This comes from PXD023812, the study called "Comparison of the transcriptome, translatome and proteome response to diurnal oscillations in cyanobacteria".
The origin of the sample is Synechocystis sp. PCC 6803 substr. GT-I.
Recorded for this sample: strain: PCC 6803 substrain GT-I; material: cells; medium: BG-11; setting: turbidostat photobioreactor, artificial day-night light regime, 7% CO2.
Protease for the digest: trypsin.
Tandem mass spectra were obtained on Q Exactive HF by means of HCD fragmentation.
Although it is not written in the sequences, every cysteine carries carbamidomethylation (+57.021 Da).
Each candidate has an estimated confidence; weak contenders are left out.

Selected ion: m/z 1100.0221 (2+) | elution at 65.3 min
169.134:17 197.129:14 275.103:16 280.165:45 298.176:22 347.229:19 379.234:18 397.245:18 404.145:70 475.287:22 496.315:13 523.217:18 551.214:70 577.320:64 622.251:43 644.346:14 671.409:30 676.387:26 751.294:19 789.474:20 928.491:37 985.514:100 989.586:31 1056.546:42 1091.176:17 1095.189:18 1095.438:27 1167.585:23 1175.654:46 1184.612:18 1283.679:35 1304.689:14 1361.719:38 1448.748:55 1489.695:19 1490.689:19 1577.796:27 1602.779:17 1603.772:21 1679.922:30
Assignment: [Gln->pyro-Glu]-QYEFAESGEGESLLVTESLK (prob. 99%)
Modifications: cyclisation to pyroglutamate on the N-terminus | Formula: C97H147N21O37 | Matched intensity: 48% | Bonds covered: 13 of 19 | Protein: Sll1563 protein (sll1563, P74273) | Location: 475-494 | Protein's organism: Synechocystis sp. | Neutral mass: 2198.030 Da
Labelled peaks: 347.23 = y3, 577.32 = y5, 676.39 = y6, 789.47 = y7, 989.59 = y9, 1175.65 = y11, 1304.69 = y12, 1361.72 = y13, 1448.75 = y14, 1577.80 = y15, 275.10 = b2, 404.15 = b3, 551.21 = b4, 622.25 = b5, 751.29 = b6, 523.22 = a4